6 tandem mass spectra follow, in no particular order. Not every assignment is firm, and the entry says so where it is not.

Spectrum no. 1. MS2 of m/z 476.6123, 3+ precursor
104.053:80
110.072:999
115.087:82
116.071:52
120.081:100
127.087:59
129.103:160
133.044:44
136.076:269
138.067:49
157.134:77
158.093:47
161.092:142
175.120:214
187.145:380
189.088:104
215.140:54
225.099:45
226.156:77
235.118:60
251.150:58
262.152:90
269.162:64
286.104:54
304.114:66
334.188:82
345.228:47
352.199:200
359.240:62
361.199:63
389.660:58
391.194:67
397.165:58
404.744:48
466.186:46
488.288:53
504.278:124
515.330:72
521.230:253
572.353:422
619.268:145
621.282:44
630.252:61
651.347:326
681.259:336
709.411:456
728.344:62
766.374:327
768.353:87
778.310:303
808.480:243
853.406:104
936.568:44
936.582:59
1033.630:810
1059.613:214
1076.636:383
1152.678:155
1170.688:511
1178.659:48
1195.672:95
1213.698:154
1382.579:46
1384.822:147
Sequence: TLHPK[+43.0058]VHGGILGR
Assignment confidence: 0.80
Other possibilities: other - 0.20
Annotation: 110.072 imm(H) | 709.411 y7 | 572.353 y6 | 1076.636 y10 | 187.145 a2 | 808.480 y8 | 175.120 y1 | 1059.613 y10-17 | 352.199 b3 | 1213.698 y11 | 334.188 b3-18 | 515.330 y5 | 215.140 b2 | 404.744 y8^2 | 158.093 y1-17 | 345.228 y3

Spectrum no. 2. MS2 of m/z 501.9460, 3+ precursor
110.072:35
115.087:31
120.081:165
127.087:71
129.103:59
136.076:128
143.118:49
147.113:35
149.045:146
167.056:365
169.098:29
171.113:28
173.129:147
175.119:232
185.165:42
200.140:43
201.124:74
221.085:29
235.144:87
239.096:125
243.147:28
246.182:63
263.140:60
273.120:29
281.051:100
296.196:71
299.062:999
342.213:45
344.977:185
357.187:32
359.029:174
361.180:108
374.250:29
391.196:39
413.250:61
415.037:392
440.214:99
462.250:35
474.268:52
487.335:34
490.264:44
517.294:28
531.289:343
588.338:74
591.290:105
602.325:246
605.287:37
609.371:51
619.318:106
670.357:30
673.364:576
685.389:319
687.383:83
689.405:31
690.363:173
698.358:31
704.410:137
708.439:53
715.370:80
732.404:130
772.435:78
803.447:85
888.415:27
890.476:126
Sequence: YVAK[+43.0058]NIVAAGLADR
Assignment confidence: 0.85
Other possibilities: other - 0.15
Theoretical neutral mass: 1502.8205 Da
Bonds covered: 9 of 13
Annotation: 673.364 y7 | 531.289 y5 | 602.325 y6 | 175.119 y1 | 704.410 a6 | 732.404 b6 | 136.076 imm(Y) | 361.180 y3 | 619.318 b5 | 235.144 a2 | 772.435 y8 | 263.140 b2 | 474.268 y4 | 342.213 internal-VAK[+43.0058] | 357.187 internal-AK[+43.0058]N | 273.120 y2-17

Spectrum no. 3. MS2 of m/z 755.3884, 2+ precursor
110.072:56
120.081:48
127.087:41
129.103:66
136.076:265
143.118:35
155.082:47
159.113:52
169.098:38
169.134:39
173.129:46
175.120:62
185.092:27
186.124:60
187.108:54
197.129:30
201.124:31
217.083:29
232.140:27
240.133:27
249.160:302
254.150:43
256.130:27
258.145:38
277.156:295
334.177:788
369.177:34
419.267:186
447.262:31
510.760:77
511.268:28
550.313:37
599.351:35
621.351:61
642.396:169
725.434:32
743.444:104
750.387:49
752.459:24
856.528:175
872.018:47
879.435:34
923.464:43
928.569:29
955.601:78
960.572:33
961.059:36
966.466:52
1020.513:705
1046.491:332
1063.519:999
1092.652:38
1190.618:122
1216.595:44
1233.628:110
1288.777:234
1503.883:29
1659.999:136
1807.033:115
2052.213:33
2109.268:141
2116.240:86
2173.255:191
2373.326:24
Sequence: YLGLPSEEAFK[+43.0058]GR
Assignment confidence: 0.90
Other possibilities: none
Theoretical neutral mass: 1508.7623 Da
Bonds covered: 10 of 12
Annotation: 1063.519 y9 | 334.177 b3 | 1046.491 y9-17 | 249.160 a2 | 277.156 b2 | 136.076 imm(Y) | 419.267 a4 | 1233.628 y11 | 175.120 y1 | 621.351 y5 | 966.466 y8 | 750.387 y6 | 120.081 imm(F) | 1216.595 y11-17 | 550.313 y4 | 879.435 y7 | 447.262 b4 | 217.083 internal-SE | 232.140 y2 | 185.092 internal-PS

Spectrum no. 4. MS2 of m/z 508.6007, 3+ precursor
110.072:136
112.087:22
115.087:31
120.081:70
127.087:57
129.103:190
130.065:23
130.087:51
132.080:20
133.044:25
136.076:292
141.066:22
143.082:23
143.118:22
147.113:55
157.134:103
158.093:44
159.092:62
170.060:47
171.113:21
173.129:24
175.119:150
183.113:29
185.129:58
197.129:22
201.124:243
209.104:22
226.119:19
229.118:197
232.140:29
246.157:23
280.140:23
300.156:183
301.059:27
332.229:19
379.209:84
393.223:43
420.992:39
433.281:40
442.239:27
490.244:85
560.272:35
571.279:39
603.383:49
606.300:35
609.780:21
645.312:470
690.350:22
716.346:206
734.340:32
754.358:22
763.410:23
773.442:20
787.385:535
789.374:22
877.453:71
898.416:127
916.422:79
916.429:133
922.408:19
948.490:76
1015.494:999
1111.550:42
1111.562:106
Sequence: IADIYANC[+57.0215]GITK[+57.0215]K
Assignment confidence: 0.90
Other possibilities: none
Theoretical neutral mass: 1522.7814 Da
Bonds covered: 10 of 12
Annotation: 136.076 imm(Y) | 129.103 y1-18 | 300.156 b3 | 1111.562 y9 | 157.134 a2 | 948.490 y8 | 877.453 y7 | 185.129 b2 | 147.113 y1 | 130.087 y1-17 | 603.383 y5 | 433.281 y3 | 133.044 imm(C(cam)) | 763.410 y6 | 332.229 y2

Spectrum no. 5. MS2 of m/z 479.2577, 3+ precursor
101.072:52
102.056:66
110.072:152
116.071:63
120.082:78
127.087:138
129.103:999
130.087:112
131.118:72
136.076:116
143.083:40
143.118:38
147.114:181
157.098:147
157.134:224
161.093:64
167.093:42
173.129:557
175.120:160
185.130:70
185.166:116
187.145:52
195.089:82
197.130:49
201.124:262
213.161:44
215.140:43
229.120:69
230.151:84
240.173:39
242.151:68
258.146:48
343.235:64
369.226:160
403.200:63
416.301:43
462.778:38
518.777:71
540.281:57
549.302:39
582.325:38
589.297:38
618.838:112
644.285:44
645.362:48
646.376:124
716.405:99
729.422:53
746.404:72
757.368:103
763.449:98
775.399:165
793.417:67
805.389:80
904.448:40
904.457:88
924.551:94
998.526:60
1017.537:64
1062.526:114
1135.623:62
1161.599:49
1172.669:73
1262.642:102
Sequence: GVTVDK[+43.0058]M[+15.9949]TELRK
Assignment confidence: 0.75
Other possibilities: [+43.0058]-GVTVDKM[+15.9949]TELRK - 0.10; other - 0.15
The site of the modification is ambiguous.
Annotation (first sequence): 129.103 a2 | 147.114 y1 | 157.098 b2 | 1062.526 y8-17 | 130.087 y1-17 | 1262.642 y10-17 | 230.151 a3 | 102.056 imm(E) | 540.281 y8^2 | 1161.599 y9-17 | 258.146 b3 | 416.301 y3

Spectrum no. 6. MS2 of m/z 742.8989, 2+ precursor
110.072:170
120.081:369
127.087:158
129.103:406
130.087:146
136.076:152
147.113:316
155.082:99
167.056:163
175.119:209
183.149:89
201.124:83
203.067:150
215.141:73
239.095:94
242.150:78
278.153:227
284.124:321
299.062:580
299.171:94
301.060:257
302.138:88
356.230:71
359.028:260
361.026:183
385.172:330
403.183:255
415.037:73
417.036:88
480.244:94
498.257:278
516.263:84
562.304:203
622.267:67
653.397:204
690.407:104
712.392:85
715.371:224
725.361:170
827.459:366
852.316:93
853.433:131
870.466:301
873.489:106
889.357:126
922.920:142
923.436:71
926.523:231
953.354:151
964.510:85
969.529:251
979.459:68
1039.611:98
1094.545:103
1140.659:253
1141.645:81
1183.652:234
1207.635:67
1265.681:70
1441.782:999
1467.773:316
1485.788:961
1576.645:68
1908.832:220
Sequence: DSVTLVHK[+43.0058]GNIMK
Assignment confidence: 0.50
Other possibilities: other - 0.50
Annotation: 129.103 y1-18 | 385.172 b4-18 | 284.124 b3-18 | 147.113 y1 | 870.466 y7 | 498.257 b5-18 | 403.183 b4 | 969.529 y8 | 1183.652 y10 | 278.153 y2 | 562.304 y5 | 110.072 imm(H) | 203.067 b2 | 130.087 y1-17 | 853.433 y7-17 | 1094.545 b10 | 302.138 b3 | 516.263 b5 | 1265.681 y11-17 | 1207.635 b11

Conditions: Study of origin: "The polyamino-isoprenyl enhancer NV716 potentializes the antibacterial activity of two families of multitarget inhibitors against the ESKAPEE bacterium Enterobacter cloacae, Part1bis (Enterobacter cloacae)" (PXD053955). This sample is of Enterobacter cloacae origin. Proteins were subjected to digestion with trypsin. The mass spectrometer used for acquisition was Q Exactive Plus. The software merged each recognised isotope cluster into one peak at charge 1.